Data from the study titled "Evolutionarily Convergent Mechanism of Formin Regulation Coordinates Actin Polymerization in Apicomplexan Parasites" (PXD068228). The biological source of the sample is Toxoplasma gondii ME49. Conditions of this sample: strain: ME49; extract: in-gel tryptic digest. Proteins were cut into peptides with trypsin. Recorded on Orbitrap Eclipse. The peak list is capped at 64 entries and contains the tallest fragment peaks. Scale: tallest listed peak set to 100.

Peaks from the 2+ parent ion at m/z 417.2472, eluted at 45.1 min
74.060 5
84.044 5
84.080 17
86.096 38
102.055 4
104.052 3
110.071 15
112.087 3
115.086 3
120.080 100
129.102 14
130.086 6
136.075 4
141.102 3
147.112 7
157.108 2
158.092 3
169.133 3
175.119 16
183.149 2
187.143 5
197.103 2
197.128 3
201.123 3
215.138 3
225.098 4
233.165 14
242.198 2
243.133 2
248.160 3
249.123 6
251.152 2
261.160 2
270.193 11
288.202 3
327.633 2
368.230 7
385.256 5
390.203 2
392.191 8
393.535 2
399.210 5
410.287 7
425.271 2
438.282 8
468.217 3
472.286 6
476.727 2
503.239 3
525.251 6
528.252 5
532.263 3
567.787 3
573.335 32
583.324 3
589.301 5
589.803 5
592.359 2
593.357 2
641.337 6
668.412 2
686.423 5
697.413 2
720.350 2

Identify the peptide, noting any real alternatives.
FLTSPIR
Match confidence: 99%

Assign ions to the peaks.
y1 at 175.119, y2 at 288.202, y3 at 385.256, y4 at 472.286, y5 at 573.335, y6 at 686.423, b2 at 261.160, y1-H2O at 157.108, y1-NH3 at 158.092, y2-H2O at 270.193, y3-NH3 at 368.230, y6-H2O at 668.412, a2 at 233.165, int LT-CO at 187.143, int LT-H2O at 197.128, int LT at 215.138, imm(T) at 74.060, imm(L/I) at 86.096, imm(R-NH3) at 112.087, imm(F) at 120.080

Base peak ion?
m/z 120.080 corresponds to imm(F), i.e. the immonium ion of phenylalanine.

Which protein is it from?
Pyridine nucleotide-disulfide oxidoreductase domain-containing protein (TGME49_261030, S8F4E0), residues 528 to 534.

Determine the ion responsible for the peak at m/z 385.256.
The peak at m/z 385.256 belongs to y3, i.e. the last 3 residues (PIR), charge 1+.